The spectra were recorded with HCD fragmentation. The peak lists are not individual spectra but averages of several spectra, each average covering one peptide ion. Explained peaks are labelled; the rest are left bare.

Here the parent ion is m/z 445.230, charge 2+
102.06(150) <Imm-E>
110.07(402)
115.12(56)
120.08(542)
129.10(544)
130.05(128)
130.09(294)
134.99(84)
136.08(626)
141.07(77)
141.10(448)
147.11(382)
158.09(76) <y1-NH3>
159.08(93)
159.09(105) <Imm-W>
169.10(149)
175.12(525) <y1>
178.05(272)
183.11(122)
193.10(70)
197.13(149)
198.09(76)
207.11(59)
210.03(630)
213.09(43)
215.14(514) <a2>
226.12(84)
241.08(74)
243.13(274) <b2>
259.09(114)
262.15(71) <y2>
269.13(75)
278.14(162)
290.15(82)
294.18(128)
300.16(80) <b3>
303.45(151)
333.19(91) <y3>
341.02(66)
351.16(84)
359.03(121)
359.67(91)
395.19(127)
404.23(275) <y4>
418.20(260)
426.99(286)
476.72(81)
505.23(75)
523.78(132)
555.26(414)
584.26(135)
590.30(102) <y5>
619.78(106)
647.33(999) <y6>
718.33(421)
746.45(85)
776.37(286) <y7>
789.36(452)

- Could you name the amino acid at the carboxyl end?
  Arginine, written R.

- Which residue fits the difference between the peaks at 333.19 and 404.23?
  The match is alanine (A): gap 71.04, residue mass 71.04.

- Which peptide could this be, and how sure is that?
  1. LEGWAASR	secure